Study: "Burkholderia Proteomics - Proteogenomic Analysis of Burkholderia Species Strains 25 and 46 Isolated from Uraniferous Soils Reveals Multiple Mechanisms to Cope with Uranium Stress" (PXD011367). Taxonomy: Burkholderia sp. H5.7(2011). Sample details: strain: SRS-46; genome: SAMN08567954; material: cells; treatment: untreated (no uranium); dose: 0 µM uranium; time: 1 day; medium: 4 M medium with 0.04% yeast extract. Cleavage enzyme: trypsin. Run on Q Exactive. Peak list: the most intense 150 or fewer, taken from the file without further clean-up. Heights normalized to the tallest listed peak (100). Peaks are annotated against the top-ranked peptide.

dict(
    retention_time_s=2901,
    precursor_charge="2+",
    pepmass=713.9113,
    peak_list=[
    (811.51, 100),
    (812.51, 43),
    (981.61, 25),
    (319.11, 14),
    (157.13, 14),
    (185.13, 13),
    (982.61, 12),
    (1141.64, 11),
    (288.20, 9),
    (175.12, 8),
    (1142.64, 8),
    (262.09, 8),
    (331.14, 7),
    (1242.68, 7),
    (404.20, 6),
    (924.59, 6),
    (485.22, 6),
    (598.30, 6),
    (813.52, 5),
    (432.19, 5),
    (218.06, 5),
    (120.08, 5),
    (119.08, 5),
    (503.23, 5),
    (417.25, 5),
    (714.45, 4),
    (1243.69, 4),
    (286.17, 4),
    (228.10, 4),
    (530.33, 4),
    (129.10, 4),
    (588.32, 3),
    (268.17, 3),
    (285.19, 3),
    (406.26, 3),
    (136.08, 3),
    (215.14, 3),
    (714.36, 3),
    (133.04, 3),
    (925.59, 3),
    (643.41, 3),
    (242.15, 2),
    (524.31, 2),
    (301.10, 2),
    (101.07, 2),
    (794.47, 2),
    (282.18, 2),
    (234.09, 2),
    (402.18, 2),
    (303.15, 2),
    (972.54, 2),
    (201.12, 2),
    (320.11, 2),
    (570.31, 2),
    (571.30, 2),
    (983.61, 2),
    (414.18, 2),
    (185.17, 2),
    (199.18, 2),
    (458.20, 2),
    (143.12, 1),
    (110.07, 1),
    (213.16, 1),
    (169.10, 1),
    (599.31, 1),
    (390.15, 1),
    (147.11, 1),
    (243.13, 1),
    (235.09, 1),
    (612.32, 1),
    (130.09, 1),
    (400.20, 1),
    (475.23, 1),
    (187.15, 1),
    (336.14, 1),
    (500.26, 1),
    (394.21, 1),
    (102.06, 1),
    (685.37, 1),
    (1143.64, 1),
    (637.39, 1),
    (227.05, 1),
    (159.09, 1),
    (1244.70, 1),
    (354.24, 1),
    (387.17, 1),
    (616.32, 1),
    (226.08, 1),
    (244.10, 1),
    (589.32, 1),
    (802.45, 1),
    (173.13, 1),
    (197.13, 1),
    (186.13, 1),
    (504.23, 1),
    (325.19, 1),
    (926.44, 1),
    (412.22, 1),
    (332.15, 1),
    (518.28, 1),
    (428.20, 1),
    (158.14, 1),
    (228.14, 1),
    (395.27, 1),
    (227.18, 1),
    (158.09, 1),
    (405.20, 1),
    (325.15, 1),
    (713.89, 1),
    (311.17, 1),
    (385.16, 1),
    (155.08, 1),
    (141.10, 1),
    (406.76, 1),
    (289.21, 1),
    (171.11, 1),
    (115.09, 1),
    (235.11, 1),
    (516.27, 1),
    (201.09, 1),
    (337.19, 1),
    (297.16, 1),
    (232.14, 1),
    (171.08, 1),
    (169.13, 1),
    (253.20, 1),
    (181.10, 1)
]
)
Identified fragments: 175.12 y1 +R, 288.20 y2 +I, 417.25 y3 +E, 530.33 y4 +I, 643.41 y5 +L, 811.51 y7 +PA, 406.26 y7++, 924.59 y8 +L, 981.61 y9 +G, 1141.64 y10 +C[+57.0215], 1242.68 y11 +T, 185.13 b2 +AL, 286.17 b3 +T, 503.23 b5 +C[+57.0215]G, 616.32 b6 +L, 158.09 y1-NH3, 794.47 y7-NH3, 268.17 b3-H2O, 428.20 b4-H2O, 485.22 b5-H2O, 598.30 b6-H2O, 157.13 a2, 475.23 a5, 141.10 int. PA-CO, 143.12 int. GL-CO, 169.10 int. PA, 171.11 int. GL, 187.15 int. LT-CO, 197.13 int. LT-H2O, 199.18 int. LI-CO, 215.14 int. LT, 218.06 int. C[+57.0215]G, 227.18 int. LI, 234.09 int. TC[+57.0215]-CO, 243.13 int. IE, 262.09 int. TC[+57.0215], 282.18 int. LPA, 301.10 int. TC[+57.0215]G-H2O, 319.11 int. TC[+57.0215]G, 331.14 int. C[+57.0215]GL, 395.27 int. LPAL, 432.19 int. LTC[+57.0215]G, 524.31 int. PALIE, 102.06 imm(E), 133.04 imm(C(cam)), 158.14 a2 iso1, 186.13 b2 iso1, 289.21 y2 iso1, 320.11 int. TC[+57.0215]G iso1, 332.15 int. C[+57.0215]GL iso1, 406.76 y7++ iso1, 504.23 b5 iso1, 599.31 b6-H2O iso1, 812.51 y7 iso1, 813.52 y7 iso2, 925.59 y8 iso1, 982.61 y9 iso1, 983.61 y9 iso2, 1142.64 y10 iso1, 1143.64 y10 iso2, 1243.69 y11 iso1, 1244.70 y11 iso2
Potential peptides:
1. ALTC[+57.0215]GLPALIEIR, confident
PTMs: carbamidomethylation on C4 | Molecular formula: C63H111N17O18S | Precursor mass error: +4.7 ppm | Backbone bonds with an ion: 10 of 12 | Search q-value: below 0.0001 | Observed mass: 1425.808 Da | Residues whose order the peaks leave open: A1-L2, P7-A8